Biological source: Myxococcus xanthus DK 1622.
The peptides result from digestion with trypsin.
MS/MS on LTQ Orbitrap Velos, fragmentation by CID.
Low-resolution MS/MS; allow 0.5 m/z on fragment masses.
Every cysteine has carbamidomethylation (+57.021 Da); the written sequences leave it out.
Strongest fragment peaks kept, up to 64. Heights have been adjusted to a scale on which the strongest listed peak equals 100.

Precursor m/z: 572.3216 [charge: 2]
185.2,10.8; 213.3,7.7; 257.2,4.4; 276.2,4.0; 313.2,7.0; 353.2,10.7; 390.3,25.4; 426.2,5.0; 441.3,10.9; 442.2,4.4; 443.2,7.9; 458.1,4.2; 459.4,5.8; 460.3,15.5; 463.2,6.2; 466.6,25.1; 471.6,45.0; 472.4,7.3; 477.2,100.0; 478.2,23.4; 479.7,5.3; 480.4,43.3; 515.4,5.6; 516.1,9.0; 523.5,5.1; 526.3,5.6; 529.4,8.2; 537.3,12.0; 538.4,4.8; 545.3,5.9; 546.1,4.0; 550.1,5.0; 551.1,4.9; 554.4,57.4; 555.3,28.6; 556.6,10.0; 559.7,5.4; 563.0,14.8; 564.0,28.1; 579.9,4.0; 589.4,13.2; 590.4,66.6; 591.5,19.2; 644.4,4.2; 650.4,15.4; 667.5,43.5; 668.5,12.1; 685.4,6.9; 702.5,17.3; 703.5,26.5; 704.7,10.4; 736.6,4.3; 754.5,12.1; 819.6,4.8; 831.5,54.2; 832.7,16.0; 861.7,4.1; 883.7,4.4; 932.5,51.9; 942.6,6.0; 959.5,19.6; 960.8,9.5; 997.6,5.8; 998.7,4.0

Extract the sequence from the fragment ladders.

Charge 2+ and m/z 572.3216 put the neutral mass of the precursor at 1142.629 Da.

y ions, from the C-terminus, starting at water plus a proton (19.018):
y2 276.2: +257.2 = a gap that may be A + W, or C(+57.02) + P, or E + K/Q, or R + T (this step gives no order)
y3 390.3: +114.1 = N
y4 477.2: +86.9 = S
y5 590.4: +113.2 = L/I
y6 703.5: +113.1 = L/I
y7 831.5: +128.0 = K/Q
y8 959.5: +128.0 = K/Q
Between the last y ion and the whole peptide (MH+): 184.1 = a gap that may be A + L/I, or P + S (this step gives no order)

Reading the b ions from the N-terminus, with a proton (1.007) as the start:
b2 185.2: +184.2 = a gap that may be A + L/I, or P + S (this step gives no order)
b3 313.2: +128.0 = K/Q
b4 441.3: +128.1 = K/Q
b5 554.4: +113.1 = L/I
b6 667.5: +113.1 = L/I
b7 754.5: +87.0 = S
b9 997.6: +243.1 = a gap that may be D + K/Q, or E + N, or G + W, or R + S (this step gives no order)
Last b -> MH+ - H2O (whole peptide): 128.0 = K/Q

Joining the ladders at b 997.6 and y 276.2: 129.2 = E

Together the steps give [gap 184.2](K/Q)(K/Q)LLSNE(K/Q), with each open stretch written as its mass. Each L may be isoleucine.

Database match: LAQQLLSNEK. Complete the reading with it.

LA accounts for the 184.2 gap (calc. 184.121).
Calculated mass 1142.630 Da; observed 1142.629 Da.

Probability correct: 0.99
Identified fragments:
y4: 477.2
y5: 590.4
b5: 554.4
y7: 831.5
b6: 667.5
y8^2: 480.4
y6: 703.5
y3: 390.3
y4 iso1: 478.2
y8: 959.5
y5 iso1: 591.5
y7 iso1: 832.7
y4-NH3: 460.3
b6-NH3: 650.4
b7: 754.5
b6 iso1: 668.5
b5-NH3: 537.3
b4: 441.3
b2: 185.2
y6 iso1: 704.7
y9^2: 516.1
b3: 313.2
y6-H2O: 685.4
y8-NH3: 942.6
b9: 997.6
y4-H2O: 459.4
b5-NH3 iso1: 538.4
b4 iso1: 442.2
b7-H2O: 736.6
b9 iso1: 998.7
y2: 276.2